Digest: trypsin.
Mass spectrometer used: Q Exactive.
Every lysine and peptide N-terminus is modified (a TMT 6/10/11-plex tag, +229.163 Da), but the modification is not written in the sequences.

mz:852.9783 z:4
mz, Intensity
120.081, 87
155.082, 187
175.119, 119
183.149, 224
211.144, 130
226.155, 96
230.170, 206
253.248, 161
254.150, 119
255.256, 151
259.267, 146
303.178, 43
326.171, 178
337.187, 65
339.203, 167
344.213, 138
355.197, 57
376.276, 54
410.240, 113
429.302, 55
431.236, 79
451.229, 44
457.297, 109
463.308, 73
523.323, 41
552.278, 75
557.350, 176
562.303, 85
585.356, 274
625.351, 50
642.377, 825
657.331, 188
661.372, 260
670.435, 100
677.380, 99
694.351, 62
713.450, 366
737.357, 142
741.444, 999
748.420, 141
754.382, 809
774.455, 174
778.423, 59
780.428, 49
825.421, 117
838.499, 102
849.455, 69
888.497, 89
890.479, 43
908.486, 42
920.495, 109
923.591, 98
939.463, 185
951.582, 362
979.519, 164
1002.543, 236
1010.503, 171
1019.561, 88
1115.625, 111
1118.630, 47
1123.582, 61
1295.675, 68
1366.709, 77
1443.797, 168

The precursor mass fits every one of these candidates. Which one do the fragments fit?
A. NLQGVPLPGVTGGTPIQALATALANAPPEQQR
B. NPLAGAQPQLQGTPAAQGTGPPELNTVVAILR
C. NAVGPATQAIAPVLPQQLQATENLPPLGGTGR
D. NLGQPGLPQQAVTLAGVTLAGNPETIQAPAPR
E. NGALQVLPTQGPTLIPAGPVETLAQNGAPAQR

NLQGVPLPGVTGGTPIQALATALANAPPEQQR (A). b and y ions that find a matching peak: 18 for A, 2 for B, 3 for C, 4 for D and 5 for E.

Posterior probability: 99%
Identified fragments: 175.119 y_1 +R, 303.178 y_2 +Q, 431.236 y_3 +Q, 657.331 y_5 +PE, 754.382 y_6 +P, 825.421 y_7 +A, 939.463 y_8 +N, 1010.503 y_9 +A, 1123.582 y_10 +L, 1295.675 y_12 +TA, 1366.709 y_13 +A, 344.213 b_1 +N, 457.297 b_2 +L, 585.356 b_3 +Q, 642.377 b_4 +G, 741.444 b_5 +V, 838.499 b_6 +P, 951.582 b_7 +L, 737.357 y_6-NH3, 625.351 b_4-NH3, 429.302 a_2, 713.450 a_5, 923.591 a_7, 155.082 int(PG), 183.149 int(PL-CO), 211.144 int(PL), 254.150 int(GVP), 339.203 int(PIQ), 355.197 int(PGVT), 410.240 int(PIQA), 523.323 int(PIQAL), 230.170 tag ion